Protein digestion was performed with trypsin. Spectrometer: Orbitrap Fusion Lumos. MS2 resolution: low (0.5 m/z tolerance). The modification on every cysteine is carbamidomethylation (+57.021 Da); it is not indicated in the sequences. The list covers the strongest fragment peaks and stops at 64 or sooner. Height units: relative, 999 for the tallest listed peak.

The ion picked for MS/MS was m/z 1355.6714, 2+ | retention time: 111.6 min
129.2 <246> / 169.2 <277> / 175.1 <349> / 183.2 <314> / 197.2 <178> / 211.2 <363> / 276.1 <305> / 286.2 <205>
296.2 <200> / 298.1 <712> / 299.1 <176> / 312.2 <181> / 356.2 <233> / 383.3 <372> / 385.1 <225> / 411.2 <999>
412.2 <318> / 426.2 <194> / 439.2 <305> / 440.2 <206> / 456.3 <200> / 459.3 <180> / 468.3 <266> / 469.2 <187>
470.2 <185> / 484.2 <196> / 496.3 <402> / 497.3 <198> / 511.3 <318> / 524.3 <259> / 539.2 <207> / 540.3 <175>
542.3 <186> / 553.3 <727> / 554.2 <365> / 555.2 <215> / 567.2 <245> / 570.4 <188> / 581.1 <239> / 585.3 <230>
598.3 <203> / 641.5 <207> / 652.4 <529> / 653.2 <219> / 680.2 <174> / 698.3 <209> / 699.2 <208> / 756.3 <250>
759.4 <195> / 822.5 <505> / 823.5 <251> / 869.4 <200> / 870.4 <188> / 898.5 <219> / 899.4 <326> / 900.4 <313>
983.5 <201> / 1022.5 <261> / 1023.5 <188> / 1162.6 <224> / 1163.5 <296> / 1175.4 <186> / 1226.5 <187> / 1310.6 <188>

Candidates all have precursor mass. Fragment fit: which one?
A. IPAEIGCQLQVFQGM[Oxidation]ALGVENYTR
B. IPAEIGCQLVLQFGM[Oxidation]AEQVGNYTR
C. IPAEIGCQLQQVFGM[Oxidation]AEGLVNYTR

C fits best. The matched b and y ions number 11 for A, 9 for B and 13 for C.

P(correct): 0.99
Ion assignments: 411.2 b4, 553.3 y4, 652.4 y5, 822.5 y7, 383.3 a4, 211.2 b2, 175.1 y1, 412.2 b4 isotope, 183.2 a2, 439.2 y3, 276.1 y2, 1022.5 y9, 524.3 b5, 823.5 y7 isotope, 653.2 y5 isotope, 869.4 b8, 1023.5 y9 isotope, 1226.5 y11